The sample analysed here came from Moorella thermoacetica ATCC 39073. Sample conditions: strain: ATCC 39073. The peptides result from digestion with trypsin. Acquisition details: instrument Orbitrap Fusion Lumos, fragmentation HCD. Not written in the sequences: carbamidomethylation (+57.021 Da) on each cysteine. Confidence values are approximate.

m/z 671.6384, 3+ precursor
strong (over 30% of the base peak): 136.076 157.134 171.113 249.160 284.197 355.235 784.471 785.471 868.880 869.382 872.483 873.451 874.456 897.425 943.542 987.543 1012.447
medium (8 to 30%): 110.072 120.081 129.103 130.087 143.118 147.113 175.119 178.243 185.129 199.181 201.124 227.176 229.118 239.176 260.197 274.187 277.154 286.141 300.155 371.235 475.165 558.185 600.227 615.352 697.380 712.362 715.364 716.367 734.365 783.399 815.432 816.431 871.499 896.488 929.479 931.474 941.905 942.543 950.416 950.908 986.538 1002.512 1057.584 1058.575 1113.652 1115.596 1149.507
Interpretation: IYTDEELHN[Deamidated]YSEEELK
Assignment confidence: high, 99%
PTMs: deamidation on N9
Molecular formula: C88H129N19O35
Calculated mass: 2011.8898 Da
Error: +1.7 ppm
Bonds covered: 8 of 15
Stretches of unproven order: T3-L7, S11-E14
Matched peaks:
imm(Y): 136.076
a2: 249.160
y14^2+i: 869.382
y14^2: 868.880
y8: 1012.447
y7: 897.425
y9: 1149.507
y1: 147.113
y2: 260.197
y15^2: 950.416
y1-H2O: 129.103
b2: 277.154
y3-H2O: 371.235
imm(H): 110.072
internal TDEE: 475.165
y15-NH3^2: 941.905
y1-NH3: 130.087
y6: 734.365